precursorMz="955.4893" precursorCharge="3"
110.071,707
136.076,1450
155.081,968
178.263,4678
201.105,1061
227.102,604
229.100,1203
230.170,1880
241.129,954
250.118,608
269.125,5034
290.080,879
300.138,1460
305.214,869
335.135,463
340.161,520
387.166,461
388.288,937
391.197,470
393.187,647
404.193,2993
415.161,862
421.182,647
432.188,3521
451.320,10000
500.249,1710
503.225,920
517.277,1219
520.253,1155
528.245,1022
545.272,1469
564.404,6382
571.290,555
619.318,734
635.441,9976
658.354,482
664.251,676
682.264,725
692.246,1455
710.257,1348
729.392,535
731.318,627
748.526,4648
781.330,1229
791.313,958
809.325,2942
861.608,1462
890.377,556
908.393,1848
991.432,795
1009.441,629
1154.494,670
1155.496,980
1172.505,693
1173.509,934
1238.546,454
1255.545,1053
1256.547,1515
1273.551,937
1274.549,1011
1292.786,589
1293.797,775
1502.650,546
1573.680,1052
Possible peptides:
1. EC(+57.02)PEGHVVTYTPMAPGNYLIAIK(+304.21) (confident)
Modified residues: carbamidomethylation on C2 and a TMTpro tag on K23; Chemical formula: C123[13C]7H203N29[15N]2O37S2; Matched intensity: 76%; Backbone bonds with an ion: 13 of 22; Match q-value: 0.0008; Neutral mass: 2863.446 Da; Order taken from the database: E1-C2, P3-H6, P12-A14, P15-Y18
Peaks accounted for: 110.071 = imm(H) | 136.076 = imm(Y) | 155.081 = internal PG | 201.105 = internal PM-CO | 227.102 = internal PE | 229.100 = internal PM | 269.125 = internal PGN | 290.080 = b2 | 300.138 = internal PMA | 305.214 = tag ion | 335.135 = internal GNY | 340.161 = internal APGN | 391.197 = internal NYL | 421.182 = internal PEGH | 432.188 = internal PGNY | 451.320 = y1 | 520.253 = internal PEGHV | 545.272 = internal PGNYL | 564.404 = y2 | 619.318 = internal PEGHVV | 635.441 = y3 | 658.354 = internal PGNYLI | 682.264 = a6 | 692.246 = b6-H2O | 710.257 = b6 | 748.526 = y4 | 781.330 = a7 | 791.313 = b7-H2O | 809.325 = b7 | 861.608 = y5 | 890.377 = b8-H2O | 908.393 = b8 | 991.432 = b9-H2O | 1009.441 = b9 | 1154.494 = b10-H2O | 1172.505 = b10 | 1173.509 = b10 M+1 | 1255.545 = b11-H2O | 1256.547 = b11-H2O M+1 | 1273.551 = b11 | 1274.549 = b11 M+1 | 1292.786 = y9 | 1293.797 = y9 M+1

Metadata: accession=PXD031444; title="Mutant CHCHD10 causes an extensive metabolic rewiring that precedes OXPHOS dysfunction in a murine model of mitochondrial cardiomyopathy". Taxonomy: Mus musculus. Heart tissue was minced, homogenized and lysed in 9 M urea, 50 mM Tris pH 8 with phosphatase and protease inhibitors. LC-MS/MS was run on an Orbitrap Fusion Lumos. Proteolysis was carried out with trypsin. The mass spectrometer used was Orbitrap Fusion Lumos, with HCD as the fragmentation method.